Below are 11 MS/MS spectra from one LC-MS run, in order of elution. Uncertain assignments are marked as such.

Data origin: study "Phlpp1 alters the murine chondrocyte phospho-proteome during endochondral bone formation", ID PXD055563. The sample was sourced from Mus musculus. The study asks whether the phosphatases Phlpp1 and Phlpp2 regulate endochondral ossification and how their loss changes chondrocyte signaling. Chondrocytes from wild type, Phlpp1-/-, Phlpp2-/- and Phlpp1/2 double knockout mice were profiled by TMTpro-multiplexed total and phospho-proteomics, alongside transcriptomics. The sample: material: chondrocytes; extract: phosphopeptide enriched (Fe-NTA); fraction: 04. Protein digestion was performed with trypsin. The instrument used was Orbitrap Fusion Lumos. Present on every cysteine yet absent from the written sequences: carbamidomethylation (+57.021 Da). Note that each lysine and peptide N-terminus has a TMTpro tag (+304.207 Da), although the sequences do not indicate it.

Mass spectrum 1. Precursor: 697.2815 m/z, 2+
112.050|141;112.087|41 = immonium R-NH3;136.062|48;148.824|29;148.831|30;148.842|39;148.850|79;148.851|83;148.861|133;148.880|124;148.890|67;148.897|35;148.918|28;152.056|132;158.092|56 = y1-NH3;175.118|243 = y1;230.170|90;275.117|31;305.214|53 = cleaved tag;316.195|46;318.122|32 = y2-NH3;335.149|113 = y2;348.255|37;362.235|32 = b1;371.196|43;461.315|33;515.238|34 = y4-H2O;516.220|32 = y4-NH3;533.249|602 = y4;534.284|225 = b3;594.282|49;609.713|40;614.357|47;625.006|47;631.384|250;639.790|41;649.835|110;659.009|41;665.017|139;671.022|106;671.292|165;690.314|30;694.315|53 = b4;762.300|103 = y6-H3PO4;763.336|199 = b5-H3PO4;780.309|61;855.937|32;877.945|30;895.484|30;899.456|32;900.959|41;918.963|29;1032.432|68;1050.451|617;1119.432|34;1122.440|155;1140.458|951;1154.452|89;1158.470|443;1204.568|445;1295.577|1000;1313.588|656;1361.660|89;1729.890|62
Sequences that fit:
#1 GGDCS[Phospho]PTCR (99%)
Theoretical neutral mass: 1392.5488 Da
Backbone bonds with an ion: 6 of 8
Protein's organism: Mus musculus

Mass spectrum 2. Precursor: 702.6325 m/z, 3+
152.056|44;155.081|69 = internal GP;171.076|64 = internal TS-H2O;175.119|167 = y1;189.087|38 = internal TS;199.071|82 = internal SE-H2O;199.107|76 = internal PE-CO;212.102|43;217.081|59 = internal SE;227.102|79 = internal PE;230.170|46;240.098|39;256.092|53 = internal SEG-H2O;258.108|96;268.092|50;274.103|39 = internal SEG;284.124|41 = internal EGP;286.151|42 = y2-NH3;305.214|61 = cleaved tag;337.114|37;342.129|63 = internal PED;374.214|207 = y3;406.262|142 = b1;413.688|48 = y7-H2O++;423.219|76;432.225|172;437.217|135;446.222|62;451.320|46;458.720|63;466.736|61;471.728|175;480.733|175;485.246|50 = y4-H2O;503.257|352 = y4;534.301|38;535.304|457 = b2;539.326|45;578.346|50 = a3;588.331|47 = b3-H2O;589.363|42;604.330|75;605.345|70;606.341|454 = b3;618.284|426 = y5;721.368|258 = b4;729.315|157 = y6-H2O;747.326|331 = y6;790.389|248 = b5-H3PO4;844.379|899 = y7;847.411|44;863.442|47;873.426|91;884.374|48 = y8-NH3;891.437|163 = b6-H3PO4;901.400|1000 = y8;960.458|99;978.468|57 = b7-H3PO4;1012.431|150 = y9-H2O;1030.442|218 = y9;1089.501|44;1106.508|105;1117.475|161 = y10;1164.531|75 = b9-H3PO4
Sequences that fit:
#1 TEADS[Phospho]TSEGPEDEAQR (95%)
Theoretical neutral mass: 2104.8759 Da
Backbone bonds with an ion: 13 of 15
Protein's organism: Mus musculus

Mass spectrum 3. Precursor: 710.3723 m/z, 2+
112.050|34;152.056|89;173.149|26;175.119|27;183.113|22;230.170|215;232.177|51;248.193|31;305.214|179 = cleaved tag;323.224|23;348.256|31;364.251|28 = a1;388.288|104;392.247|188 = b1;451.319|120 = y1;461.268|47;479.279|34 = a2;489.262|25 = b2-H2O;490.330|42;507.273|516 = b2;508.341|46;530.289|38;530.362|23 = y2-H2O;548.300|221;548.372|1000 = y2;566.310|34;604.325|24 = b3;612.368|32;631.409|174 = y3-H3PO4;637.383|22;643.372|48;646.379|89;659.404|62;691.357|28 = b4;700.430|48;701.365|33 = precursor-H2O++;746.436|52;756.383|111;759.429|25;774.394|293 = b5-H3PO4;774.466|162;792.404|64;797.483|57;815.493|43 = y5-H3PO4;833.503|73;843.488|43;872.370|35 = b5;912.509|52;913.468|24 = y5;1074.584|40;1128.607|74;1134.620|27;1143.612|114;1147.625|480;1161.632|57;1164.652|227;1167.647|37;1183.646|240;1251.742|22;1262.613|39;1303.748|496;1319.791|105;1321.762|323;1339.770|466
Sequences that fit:
#1 SDPST[Phospho]PK (99%)
Theoretical neutral mass: 1418.7304 Da
Backbone bonds with an ion: 6 of 6
Protein's organism: Mus musculus

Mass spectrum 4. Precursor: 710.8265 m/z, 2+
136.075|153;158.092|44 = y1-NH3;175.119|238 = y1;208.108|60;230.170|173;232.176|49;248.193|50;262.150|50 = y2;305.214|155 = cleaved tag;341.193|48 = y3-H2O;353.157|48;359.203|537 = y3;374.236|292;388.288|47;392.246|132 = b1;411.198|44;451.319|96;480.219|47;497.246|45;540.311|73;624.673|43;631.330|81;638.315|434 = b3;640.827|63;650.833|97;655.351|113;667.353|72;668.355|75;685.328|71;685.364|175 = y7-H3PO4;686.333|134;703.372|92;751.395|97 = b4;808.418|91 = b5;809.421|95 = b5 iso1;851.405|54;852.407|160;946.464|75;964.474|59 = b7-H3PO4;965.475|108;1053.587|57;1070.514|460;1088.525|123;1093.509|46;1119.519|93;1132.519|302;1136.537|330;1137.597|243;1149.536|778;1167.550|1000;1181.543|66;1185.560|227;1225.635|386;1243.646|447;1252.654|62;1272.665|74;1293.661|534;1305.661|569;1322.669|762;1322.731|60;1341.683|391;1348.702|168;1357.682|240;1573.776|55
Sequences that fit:
#1 SMDLGSS[Phospho]PSR (85%)
#2 SMDLGS[Phospho]SPSR (10%)
These differ only in where the modification sits.
Theoretical neutral mass: 1419.6390 Da
Backbone bonds with an ion: 7 of 9
Protein's organism: Mus musculus

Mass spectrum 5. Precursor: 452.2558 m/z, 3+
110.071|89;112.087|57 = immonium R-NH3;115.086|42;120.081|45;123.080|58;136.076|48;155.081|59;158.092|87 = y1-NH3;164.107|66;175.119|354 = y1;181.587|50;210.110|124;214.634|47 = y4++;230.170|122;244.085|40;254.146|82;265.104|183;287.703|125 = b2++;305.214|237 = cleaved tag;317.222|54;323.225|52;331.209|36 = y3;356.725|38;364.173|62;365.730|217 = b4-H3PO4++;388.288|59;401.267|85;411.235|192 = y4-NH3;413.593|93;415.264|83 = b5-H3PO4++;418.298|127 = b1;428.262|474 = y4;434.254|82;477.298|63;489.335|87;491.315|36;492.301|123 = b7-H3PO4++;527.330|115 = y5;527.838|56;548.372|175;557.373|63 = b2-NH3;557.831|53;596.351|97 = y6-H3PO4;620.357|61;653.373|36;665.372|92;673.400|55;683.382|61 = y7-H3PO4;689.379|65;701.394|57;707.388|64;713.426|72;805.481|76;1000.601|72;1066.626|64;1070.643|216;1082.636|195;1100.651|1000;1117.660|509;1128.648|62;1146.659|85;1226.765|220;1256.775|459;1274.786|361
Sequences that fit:
#1 LRSS[Phospho]VPGVR (80%)
#2 LRS[Phospho]SVPGVR (15%)
These differ only in where the modification sits.
Protein's organism: Mus musculus

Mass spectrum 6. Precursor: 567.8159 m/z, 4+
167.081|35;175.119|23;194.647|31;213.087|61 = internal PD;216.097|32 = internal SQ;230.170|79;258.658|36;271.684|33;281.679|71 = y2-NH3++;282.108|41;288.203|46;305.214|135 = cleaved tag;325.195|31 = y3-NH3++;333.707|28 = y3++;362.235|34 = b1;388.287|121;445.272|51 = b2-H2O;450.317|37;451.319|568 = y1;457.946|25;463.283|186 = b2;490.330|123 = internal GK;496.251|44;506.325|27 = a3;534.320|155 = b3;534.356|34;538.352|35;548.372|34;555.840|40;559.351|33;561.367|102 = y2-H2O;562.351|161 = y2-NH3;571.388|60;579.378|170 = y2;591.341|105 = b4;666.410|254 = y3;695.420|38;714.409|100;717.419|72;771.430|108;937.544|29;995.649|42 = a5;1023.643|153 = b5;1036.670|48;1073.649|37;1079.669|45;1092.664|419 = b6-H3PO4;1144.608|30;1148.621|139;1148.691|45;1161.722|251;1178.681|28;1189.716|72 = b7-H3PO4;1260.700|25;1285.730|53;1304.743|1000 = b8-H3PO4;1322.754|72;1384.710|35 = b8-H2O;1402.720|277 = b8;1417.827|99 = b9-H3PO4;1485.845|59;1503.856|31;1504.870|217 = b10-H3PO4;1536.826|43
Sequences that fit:
#1 GTAGKS[Phospho]PDLSSQK (60%)
#2 GTAGKSPDLS[Phospho]SQK (40%)
These differ only in where the modification sits.
Protein's organism: Mus musculus

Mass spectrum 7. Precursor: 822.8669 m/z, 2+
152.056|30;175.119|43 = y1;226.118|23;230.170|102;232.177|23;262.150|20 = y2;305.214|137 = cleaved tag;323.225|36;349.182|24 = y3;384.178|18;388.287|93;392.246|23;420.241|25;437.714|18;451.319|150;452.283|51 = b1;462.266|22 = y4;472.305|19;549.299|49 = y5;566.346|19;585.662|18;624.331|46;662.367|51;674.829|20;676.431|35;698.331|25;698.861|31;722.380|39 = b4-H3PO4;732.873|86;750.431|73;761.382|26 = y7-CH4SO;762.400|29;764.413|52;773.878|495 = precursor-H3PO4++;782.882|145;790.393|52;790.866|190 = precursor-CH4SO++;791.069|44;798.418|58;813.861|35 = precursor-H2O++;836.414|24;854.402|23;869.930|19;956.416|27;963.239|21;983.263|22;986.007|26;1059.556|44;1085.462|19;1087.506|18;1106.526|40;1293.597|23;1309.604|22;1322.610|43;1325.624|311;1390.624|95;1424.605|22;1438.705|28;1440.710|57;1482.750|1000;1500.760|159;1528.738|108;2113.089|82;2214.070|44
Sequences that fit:
#1 FSNS[Phospho]M[Oxidation]ESLSSR (65%)
#2 FS[Phospho]NSM[Oxidation]ESLSSR (35%)
These differ only in where the modification sits.
Protein's organism: Mus musculus

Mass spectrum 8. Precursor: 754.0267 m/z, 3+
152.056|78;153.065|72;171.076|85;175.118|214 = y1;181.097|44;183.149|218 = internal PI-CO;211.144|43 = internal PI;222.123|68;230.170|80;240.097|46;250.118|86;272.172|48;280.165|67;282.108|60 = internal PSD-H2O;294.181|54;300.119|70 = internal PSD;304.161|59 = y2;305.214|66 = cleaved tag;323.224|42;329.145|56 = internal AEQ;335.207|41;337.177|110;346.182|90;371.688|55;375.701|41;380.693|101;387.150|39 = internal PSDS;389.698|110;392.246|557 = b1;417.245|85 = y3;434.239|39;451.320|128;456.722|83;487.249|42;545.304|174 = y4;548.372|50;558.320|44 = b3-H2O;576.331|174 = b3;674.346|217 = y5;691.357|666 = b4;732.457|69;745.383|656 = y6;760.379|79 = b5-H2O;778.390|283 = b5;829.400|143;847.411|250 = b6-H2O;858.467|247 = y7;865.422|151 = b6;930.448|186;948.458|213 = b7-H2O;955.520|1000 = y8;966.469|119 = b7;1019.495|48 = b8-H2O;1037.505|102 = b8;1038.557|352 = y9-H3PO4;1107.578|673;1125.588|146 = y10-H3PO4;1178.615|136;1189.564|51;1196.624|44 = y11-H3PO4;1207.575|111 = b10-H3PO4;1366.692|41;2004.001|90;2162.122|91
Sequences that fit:
#1 SPSDSSTAST[Phospho]PIAEQIER (90%)
#2 SPSDSSTAS[Phospho]TPIAEQIER (5%)
These differ only in where the modification sits.
Theoretical neutral mass: 2259.0592 Da
Backbone bonds with an ion: 15 of 17
Protein's organism: Mus musculus

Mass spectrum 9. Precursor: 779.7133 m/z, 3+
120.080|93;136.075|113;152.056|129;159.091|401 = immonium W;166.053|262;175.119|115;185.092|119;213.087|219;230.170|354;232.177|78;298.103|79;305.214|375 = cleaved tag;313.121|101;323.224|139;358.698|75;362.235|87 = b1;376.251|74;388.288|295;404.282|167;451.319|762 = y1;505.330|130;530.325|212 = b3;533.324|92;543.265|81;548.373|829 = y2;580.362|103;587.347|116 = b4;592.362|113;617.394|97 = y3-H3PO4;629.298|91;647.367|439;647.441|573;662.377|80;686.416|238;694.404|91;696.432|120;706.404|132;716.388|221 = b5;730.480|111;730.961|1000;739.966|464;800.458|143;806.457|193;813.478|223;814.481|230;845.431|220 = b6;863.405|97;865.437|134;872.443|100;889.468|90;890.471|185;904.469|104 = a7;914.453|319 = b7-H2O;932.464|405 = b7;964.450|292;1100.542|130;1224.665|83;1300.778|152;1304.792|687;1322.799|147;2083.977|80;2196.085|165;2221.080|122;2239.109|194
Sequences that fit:
#1 GPAGEESWTTTGGSS[Phospho]PK (75%)
#2 GPAGEESWTTTGGS[Phospho]SPK (5%)
#3 GPAGEESWT[Phospho]TTGGSSPK (5%)
These differ only in where the modification sits.
Protein's organism: Mus musculus

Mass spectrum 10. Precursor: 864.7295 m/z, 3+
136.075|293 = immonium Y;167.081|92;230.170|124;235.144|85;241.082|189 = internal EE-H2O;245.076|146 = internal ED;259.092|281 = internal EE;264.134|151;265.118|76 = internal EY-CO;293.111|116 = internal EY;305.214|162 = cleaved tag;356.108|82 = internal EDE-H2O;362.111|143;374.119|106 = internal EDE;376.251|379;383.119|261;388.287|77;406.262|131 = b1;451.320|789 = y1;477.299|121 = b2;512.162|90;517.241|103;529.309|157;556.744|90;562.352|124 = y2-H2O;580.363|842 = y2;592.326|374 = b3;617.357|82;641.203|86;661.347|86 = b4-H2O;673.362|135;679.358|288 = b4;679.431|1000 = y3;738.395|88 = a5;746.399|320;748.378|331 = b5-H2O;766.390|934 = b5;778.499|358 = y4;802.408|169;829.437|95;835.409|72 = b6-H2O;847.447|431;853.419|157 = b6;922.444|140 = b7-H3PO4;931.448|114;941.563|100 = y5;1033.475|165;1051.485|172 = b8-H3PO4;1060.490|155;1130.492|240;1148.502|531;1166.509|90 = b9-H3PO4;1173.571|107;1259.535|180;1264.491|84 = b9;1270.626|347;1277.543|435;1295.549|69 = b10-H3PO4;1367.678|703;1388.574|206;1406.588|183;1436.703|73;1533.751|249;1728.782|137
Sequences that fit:
#1 TADSSSS[Phospho]EDEEEYVVEK (95%)
Theoretical neutral mass: 2591.1661 Da
Backbone bonds with an ion: 12 of 16
Protein's organism: Mus musculus

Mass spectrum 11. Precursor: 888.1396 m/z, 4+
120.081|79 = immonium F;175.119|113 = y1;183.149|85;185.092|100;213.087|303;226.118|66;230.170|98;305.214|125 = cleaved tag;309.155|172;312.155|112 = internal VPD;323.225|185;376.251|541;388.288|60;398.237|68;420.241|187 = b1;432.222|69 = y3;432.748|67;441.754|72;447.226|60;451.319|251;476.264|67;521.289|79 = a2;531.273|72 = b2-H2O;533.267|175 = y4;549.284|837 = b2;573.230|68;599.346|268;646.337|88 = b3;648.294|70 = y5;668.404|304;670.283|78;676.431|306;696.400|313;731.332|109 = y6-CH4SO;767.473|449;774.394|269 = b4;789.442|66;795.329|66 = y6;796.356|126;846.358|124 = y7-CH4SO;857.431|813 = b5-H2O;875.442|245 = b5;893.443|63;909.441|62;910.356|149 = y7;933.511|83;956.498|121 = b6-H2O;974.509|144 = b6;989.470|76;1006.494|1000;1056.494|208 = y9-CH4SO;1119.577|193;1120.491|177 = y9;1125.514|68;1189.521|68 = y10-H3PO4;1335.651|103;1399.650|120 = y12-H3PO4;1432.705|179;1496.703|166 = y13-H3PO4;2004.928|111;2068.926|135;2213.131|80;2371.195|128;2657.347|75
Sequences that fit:
#1 DEPQTVPDVPSFGDS[Phospho]PPLS[Phospho]PIDM[Oxidation]DTQER (75%)
#2 DEPQTVPDVPS[Phospho]FGDSPPLS[Phospho]PIDM[Oxidation]DTQER (20%)
These differ only in where the modification sits.
Protein's organism: Mus musculus